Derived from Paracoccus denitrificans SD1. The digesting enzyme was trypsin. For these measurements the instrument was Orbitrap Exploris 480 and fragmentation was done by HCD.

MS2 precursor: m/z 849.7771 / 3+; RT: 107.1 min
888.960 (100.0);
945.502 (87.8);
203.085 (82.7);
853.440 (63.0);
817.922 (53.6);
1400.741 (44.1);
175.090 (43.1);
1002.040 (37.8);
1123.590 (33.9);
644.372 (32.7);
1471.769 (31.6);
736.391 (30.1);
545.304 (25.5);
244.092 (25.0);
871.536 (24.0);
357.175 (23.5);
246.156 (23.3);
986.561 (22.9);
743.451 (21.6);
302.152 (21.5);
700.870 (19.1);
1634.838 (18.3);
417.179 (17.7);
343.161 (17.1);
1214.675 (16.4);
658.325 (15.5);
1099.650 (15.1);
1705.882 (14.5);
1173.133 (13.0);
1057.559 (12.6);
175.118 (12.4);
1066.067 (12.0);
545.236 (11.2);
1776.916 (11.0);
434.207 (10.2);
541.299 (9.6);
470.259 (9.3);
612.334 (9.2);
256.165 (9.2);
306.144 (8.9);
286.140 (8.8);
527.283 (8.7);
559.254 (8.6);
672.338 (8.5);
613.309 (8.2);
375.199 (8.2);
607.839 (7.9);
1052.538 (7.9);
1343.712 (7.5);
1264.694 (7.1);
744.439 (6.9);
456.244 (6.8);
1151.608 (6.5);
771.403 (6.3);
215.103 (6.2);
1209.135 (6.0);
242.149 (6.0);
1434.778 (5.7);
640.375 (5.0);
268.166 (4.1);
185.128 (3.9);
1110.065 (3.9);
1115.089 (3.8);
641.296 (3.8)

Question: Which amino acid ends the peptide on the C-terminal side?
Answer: Arginine (R).

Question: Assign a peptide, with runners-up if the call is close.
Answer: MAVDQLLAAYAGEDIDKVVGLEAR, probability 0.99

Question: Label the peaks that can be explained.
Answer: [(175.09, "a2"), (175.12, "y1"), (185.13, "internal LA"), (203.09, "b2"), (215.10, "internal VD"), (242.15, "internal QL"), (244.09, "internal DQ"), (246.16, "y2"), (256.17, "internal LAA"), (286.14, "internal AVD"), (302.15, "b3"), (306.14, "internal AAY"), (343.16, "internal VDQ"), (357.18, "internal DQL"), (375.20, "y3"), (417.18, "b4"), (456.24, "internal VDQL"), (470.26, "internal DQLL"), (545.24, "b5"), (545.30, "y5"), (607.84, "y11(2+)"), (641.30, "b6-NH3"), (644.37, "y6"), (658.33, "b6"), (700.87, "y13(2+)"), (736.39, "y14(2+)"), (743.45, "y7"), (771.40, "b7"), (817.92, "y15(2+)"), (853.44, "y16(2+)"), (871.54, "y8"), (888.96, "y17(2+)"), (945.50, "y18(2+)"), (986.56, "y9"), (1002.04, "y19(2+)"), (1057.56, "y20-NH3(2+)"), (1066.07, "y20(2+)"), (1099.65, "y10"), (1115.09, "y21-NH3(2+)"), (1123.59, "y21(2+)"), (1173.13, "y22(2+)"), (1214.68, "y11"), (1343.71, "y12"), (1400.74, "y13"), (1471.77, "y14"), (1634.84, "y15"), (1705.88, "y16"), (1776.92, "y17")]

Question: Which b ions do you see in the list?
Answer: b2, b3, b4, b5, b6 and b7.